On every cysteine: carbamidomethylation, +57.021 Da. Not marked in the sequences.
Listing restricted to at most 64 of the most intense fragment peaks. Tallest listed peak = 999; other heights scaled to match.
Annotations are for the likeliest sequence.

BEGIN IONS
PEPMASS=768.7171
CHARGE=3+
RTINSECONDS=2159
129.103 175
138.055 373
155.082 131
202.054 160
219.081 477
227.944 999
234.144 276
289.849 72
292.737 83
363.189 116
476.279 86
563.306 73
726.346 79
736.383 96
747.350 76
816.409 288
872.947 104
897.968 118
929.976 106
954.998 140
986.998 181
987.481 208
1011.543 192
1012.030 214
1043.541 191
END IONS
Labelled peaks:
234.14	y2 +SK
363.19	y3 +E
476.28	y4 +L
816.41	y14++
872.95	y15++ +L
929.98	y16++ +N
987.00	y17++ +N
1043.54	y18++ +L
219.08	b2 +AM[Oxidation]
129.10	y1-H2O
955.00	y17-CH4SO++
1011.54	y18-CH4SO++
155.08	b2-CH4SO
First choice: AM[Oxidation]LNNLVRPGDQQM[Oxidation]EVLESK 90%
Mods: oxidation on M2 and oxidation on M14 | Share of listed intensity explained: 49% | Cleavages seen: 8 of 19 | Order not shown by the fragments: A1-M2, V7-V16, S19-K20

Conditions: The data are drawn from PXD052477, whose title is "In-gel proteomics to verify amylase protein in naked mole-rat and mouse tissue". The study covers Mus musculus and Heterocephalus glaber. Conditions of this sample: extract: in-gel tryptic digest. Protease for the digest: trypsin. Instrument and fragmentation method: Orbitrap Exploris 480, HCD.